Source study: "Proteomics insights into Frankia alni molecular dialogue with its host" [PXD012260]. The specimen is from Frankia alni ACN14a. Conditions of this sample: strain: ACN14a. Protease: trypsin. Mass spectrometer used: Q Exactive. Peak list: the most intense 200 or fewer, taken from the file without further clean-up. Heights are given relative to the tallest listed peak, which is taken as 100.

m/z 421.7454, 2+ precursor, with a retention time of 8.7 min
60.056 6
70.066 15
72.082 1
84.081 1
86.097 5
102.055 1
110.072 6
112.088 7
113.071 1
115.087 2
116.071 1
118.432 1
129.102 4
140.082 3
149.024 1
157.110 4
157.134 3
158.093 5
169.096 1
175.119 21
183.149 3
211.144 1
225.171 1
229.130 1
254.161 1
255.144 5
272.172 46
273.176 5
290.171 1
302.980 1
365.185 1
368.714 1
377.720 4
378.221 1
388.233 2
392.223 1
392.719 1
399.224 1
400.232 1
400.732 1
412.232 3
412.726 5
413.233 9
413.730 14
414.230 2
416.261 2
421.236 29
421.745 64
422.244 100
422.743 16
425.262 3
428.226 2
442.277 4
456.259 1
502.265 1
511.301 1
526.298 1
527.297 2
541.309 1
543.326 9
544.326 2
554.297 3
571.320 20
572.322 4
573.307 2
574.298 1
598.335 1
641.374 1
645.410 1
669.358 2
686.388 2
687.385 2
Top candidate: RLATEPR, probability 99%
Modifications: none; Precursor error: -0.9 ppm; Share of listed intensity explained: 50%; Bonds covered: 5 of 6; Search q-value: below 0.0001; Source protein: Sirohydrochlorin cobaltochelatase (FRAAL1021, Q0RRX9); Organism: Frankia alni; Observed mass: 841.476 Da
Peak identities: prec++ at 421.745; y2 at 272.172; y1 at 175.119; b5 at 571.320; immonium P at 70.066; prec-NH3++ at 413.233; a5 at 543.326; immonium R-NH3 at 112.088; y2-NH3 at 255.144; y2 M+1 at 273.176; y1-NH3 at 158.093; immonium L/I at 86.097; b5 M+1 at 572.322; y1-H2O at 157.110; b4 at 442.277; b5-NH3 at 554.297; y6 at 686.388; a5 M+1 at 544.326; y6-NH3 at 669.358; y2-H2O at 254.161; immonium E at 102.055; y4 at 502.265